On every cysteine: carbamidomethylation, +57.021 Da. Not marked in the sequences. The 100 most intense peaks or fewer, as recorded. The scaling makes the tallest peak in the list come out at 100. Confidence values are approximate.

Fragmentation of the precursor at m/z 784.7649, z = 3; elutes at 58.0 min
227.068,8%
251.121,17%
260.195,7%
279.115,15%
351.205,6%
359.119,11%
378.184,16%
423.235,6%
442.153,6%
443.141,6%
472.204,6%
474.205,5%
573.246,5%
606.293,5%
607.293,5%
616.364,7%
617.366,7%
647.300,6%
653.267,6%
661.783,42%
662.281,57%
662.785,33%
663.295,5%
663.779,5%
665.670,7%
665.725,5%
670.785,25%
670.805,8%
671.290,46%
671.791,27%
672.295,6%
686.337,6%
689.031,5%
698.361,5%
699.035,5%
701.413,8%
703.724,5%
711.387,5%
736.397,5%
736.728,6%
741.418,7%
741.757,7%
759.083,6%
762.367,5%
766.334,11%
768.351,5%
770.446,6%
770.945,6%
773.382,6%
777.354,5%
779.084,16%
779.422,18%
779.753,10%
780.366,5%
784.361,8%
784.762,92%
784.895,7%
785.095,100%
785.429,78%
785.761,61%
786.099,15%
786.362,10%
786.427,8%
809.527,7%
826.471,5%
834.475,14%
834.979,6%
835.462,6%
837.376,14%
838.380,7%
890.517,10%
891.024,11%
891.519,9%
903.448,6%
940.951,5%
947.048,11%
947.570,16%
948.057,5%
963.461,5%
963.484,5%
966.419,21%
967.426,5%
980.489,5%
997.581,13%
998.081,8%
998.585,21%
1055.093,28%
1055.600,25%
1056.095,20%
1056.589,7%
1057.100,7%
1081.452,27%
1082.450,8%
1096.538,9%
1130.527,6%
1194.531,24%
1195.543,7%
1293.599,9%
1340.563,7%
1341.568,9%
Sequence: DQDTLIQHGIHDGLTVHLVIK
Confidence: almost certain, 99%
Close rivals: none
Mods: none; Calculated monoisotopic mass: 2351.2597 Da; Mass error: +5.6 ppm; Share of listed intensity explained: 44%; Backbone bonds with an ion: 10 of 20; Taxon: Homo sapiens; Residues whose order the peaks leave open: D1-Q2, Q7-H8, G9-I10, H11-L14, T15-H17, L18-V19, I20-K21
Fragment ions: 260.195 [y2] | 809.527 [y7] | 616.364 [y11++] | 701.413 [y13++] | 890.517 [y16++] | 947.048 [y17++] | 997.581 [y18++] | 1055.093 [y19++] | 359.119 [b3] | 573.246 [b5] | 686.337 [b6] | 940.951 [b17++] | 227.068 [b2-NH3] | 442.153 [b4-H2O] | 443.141 [b4-NH3] | 779.084 [prec-NH3+++] | 784.762 [prec+++] | 779.422 [prec-NH3+++ 13C] | 779.753 [prec-NH3+++ 13C2] | 785.095 [prec+++ 13C] | 785.429 [prec+++ 13C2] | 785.761 [prec+++ 13C3] | 891.024 [y16++ 13C] | 891.519 [y16++ 13C2] | 998.081 [y18++ 13C] | 1055.600 [y19++ 13C] | 1056.095 [y19++ 13C2] | 1056.589 [y19++ 13C3]

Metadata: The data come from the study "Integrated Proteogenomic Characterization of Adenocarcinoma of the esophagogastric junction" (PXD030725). Taxon: Homo sapiens. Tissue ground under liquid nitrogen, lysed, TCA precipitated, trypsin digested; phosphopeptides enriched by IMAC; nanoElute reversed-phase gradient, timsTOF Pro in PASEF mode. Digested with trypsin.